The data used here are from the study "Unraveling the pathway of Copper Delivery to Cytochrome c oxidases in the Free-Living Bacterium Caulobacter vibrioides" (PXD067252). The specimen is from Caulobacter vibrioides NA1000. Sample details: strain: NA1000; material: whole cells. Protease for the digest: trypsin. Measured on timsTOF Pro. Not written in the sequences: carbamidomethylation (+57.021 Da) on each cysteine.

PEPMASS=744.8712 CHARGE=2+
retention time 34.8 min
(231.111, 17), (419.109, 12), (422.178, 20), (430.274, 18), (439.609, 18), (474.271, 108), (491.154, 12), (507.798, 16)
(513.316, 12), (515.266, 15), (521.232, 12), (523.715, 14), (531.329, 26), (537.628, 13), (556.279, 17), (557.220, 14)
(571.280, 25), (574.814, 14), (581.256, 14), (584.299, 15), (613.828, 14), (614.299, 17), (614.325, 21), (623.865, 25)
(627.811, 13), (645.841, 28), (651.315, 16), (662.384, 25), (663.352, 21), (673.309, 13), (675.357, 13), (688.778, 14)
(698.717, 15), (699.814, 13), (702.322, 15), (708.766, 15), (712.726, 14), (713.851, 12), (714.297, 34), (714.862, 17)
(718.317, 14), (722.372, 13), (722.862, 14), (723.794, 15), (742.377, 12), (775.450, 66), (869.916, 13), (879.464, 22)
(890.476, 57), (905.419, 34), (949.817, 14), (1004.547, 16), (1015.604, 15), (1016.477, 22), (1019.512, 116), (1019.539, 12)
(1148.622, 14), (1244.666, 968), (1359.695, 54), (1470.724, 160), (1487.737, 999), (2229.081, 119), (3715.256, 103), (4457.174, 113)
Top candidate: EDPKEDLMTAIAR [99%]
Mods: none | Chemical formula: C62H105N17O23S | Calculated monoisotopic mass: 1487.7290 Da | Matched intensity: 38% | Bond coverage: 7 of 12 | From protein: Cytochrome P450 CypX (CCNA_00995, A0A0H3C733) | Location: 249-261 | Protein's organism: Caulobacter vibrioides | Residues the ladder does not order: P3-K4, L7-M8, A10-R13
Explained peaks:
(231.111, 17) (n/a), (419.109, 12) (n/a), (422.178, 20) (n/a), (430.274, 18) (y(4)), (439.609, 18) (n/a), (474.271, 108) (n/a), (491.154, 12) (n/a), (507.798, 16) (n/a)
(513.316, 12) (y(5)-H2O), (515.266, 15) (n/a), (521.232, 12) (b(9)-H2O²⁺), (523.715, 14) (n/a), (531.329, 26) (y(5)), (537.628, 13) (n/a), (556.279, 17) (n/a), (557.220, 14) (n/a)
(571.280, 25) (n/a), (574.814, 14) (n/a), (581.256, 14) (b(5)-H2O), (584.299, 15) (n/a), (613.828, 14) (y(11)-H2O²⁺), (614.299, 17) (n/a), (614.325, 21) (y(11)-NH3²⁺), (623.865, 25) (n/a)
(627.811, 13) (n/a), (645.841, 28) (n/a), (651.315, 16) (n/a), (662.384, 25) (n/a), (663.352, 21) (n/a), (673.309, 13) (n/a), (675.357, 13) (n/a), (688.778, 14) (n/a)
(698.717, 15) (n/a), (699.814, 13) (n/a), (702.322, 15) (n/a), (708.766, 15) (n/a), (712.726, 14) (n/a), (713.851, 12) (n/a), (714.297, 34) (b(6)), (714.862, 17) (n/a)
(718.317, 14) (n/a), (722.372, 13) (n/a), (722.862, 14) (n/a), (723.794, 15) (n/a), (742.377, 12) (n/a), (775.450, 66) (y(7)), (869.916, 13) (n/a), (879.464, 22) (n/a)
(890.476, 57) (y(8)), (905.419, 34) (n/a), (949.817, 14) (n/a), (1004.547, 16) (n/a), (1015.604, 15) (n/a), (1016.477, 22) (n/a), (1019.512, 116) (y(9)), (1019.539, 12) (n/a)
(1148.622, 14) (n/a), (1244.666, 968) (y(11)), (1359.695, 54) (y(12)), (1470.724, 160) (n/a), (1487.737, 999) (n/a), (2229.081, 119) (n/a), (3715.256, 103) (n/a), (4457.174, 113) (n/a)